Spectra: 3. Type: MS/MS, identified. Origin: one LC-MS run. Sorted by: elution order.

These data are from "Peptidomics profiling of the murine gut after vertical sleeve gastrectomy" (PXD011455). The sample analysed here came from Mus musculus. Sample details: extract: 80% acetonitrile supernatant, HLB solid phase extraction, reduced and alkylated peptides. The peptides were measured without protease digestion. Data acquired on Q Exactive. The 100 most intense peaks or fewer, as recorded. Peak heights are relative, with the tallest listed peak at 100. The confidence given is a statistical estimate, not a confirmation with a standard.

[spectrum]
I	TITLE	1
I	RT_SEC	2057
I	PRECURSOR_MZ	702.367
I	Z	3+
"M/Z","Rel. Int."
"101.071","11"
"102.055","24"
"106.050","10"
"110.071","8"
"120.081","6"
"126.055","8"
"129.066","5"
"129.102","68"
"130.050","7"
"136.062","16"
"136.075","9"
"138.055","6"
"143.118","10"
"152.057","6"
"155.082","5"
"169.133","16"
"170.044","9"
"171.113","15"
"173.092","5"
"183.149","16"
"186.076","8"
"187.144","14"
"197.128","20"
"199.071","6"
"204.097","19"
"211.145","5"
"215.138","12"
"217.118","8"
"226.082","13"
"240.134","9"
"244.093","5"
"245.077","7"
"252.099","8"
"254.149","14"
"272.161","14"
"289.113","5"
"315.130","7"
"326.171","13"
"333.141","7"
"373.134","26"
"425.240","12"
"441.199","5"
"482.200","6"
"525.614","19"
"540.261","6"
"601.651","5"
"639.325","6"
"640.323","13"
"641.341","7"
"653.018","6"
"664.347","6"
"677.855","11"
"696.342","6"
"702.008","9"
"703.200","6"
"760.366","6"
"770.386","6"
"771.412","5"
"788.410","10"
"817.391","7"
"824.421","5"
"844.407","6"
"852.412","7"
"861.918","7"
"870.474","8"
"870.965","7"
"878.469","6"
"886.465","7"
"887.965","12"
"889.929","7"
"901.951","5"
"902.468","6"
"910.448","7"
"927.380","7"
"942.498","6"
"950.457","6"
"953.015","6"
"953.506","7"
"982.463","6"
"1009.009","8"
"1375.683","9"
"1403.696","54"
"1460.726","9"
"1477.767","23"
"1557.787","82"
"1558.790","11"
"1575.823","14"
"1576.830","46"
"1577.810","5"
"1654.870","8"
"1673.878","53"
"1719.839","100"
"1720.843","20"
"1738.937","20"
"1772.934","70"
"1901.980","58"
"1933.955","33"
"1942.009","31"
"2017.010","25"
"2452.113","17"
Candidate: VPIDVDKTKVHNTEPVENA
Confidence in the match: fairly high, 90%
Mods: none | Explained intensity: 26% | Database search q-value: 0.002 | Taxon: Mus musculus | Neutral mass: 2104.079 Da | Residues the ladder does not order: V1-P2, I3-D4, V5-D6, K7-E14, N18-A19
Matched peaks: 1772.934 -> b16, 1901.980 -> b17, 1673.878 -> b15, 1576.830 -> b14, 102.055 -> Imm-E, 197.128 -> b2, 204.097 -> y2, 169.133 -> a2, 326.171 -> int. PID, 425.240 -> b4, 110.071 -> Imm-H, 889.929 -> y16-NH3 2+, 315.130 -> y3-H2O, 333.141 -> y3, 639.325 -> b6, 878.469 -> b16-NH3 2+, 482.200 -> int. HNTE, 942.498 -> b17-H2O 2+

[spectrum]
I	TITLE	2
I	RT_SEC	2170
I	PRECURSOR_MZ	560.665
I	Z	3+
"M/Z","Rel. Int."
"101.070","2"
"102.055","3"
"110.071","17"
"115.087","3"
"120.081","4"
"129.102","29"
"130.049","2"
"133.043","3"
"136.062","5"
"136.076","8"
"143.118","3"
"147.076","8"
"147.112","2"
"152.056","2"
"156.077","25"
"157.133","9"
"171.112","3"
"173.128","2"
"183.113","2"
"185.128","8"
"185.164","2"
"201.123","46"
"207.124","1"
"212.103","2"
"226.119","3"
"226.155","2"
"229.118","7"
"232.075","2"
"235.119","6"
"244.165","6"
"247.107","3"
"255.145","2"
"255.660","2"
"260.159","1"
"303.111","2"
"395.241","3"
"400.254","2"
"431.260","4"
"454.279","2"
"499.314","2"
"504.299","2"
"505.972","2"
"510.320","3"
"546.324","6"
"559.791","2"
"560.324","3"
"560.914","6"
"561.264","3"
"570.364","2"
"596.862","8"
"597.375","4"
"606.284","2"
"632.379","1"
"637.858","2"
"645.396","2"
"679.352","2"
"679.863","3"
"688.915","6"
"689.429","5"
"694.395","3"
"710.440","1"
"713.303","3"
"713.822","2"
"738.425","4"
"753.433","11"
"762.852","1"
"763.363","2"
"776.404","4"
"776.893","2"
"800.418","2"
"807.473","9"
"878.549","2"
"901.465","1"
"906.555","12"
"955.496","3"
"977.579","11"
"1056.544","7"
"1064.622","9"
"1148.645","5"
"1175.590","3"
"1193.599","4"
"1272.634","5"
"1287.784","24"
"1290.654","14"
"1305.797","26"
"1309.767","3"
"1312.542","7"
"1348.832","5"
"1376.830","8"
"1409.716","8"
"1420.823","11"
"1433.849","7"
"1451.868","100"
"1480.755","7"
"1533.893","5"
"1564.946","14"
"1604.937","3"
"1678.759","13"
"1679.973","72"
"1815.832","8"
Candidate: DLPQRKPSLVASKLAG
Confidence in the match: high, 99%
Mods: none | Explained intensity: 40% | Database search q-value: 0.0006 | Taxon: Mus musculus | Neutral mass: 1678.973 Da | Residues the ladder does not order: P3-K6, P7-L9, A11-K13
Matched peaks: 1451.868 -> y14, 1679.973 -> prec, 201.123 -> a2, 1564.946 -> y15, 1420.823 -> b13, 147.076 -> y2, 1433.849 -> y14-H2O, 229.118 -> b2, 546.324 -> y6, 1533.893 -> b14, 738.425 -> b6, 1604.937 -> b15, 694.395 -> int. PQRKPS, 101.070 -> Imm-Q, 645.396 -> y7, 400.254 -> int. ASKL, 637.858 -> b12-H2O 2+, 260.159 -> y3

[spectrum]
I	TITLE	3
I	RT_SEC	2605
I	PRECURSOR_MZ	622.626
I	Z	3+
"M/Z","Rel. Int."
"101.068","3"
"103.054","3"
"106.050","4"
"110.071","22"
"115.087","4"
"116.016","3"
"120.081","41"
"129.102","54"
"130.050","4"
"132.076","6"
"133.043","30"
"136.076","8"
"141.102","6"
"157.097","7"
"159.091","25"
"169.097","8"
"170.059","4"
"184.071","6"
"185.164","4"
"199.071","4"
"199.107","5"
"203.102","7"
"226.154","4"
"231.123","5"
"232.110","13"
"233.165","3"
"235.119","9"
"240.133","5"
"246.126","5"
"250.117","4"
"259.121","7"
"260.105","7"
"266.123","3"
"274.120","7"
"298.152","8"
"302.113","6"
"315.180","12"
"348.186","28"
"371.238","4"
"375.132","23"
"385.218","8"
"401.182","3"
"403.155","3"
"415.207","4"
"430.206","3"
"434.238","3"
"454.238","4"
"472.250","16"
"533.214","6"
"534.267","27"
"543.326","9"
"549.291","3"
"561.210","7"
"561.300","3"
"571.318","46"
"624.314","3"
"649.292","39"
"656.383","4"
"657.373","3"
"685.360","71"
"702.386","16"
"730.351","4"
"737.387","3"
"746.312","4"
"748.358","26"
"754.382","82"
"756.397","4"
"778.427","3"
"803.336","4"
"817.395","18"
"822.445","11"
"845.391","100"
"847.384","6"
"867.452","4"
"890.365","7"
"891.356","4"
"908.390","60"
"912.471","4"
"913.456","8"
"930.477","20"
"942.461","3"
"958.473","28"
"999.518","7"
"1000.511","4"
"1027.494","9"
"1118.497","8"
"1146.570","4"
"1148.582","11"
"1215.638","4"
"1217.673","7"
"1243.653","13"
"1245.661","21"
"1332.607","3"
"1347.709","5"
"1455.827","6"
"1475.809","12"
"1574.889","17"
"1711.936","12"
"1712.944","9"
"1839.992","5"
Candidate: RVESVNC[Carbamidomethyl]IC[Carbamidomethyl]VDWKGGS
Confidence in the match: high, 99%
Mods: carbamidomethylation on C7 and carbamidomethylation on C9 | Explained intensity: 57% | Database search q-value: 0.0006 | Neutral mass: 1864.856 Da | Residues the ladder does not order: R1-E3, K13-G15
Matched peaks: 845.391 -> b7, 685.360 -> b6, 908.390 -> y8, 571.318 -> b5, 120.081 -> b2-NH3 2+, 649.292 -> y6, 133.043 -> Imm-C(cam), 958.473 -> b8, 348.186 -> y4, 534.267 -> y5, 748.358 -> y7, 159.091 -> Imm-W, 375.132 -> int. C[Carbamidomethyl]VD, 930.477 -> a8, 817.395 -> a7, 472.250 -> b4, 232.110 -> int. C[Carbamidomethyl]V-CO, 315.180 -> int. WK, 543.326 -> a5, 1118.497 -> b9, 385.218 -> b3, 260.105 -> int. C[Carbamidomethyl]V, 561.210 -> int. C[Carbamidomethyl]VDW, 274.120 -> int. C[Carbamidomethyl]I, 259.121 -> y5-NH3 2+, 302.113 -> int. DW, 246.126 -> int. C[Carbamidomethyl]I-CO, 730.351 -> y7-H2O, 891.356 -> y8-NH3, 106.050 -> y1, 454.238 -> b4-H2O, 1332.607 -> b11, 401.182 -> int. VDW, 430.206 -> int. DWK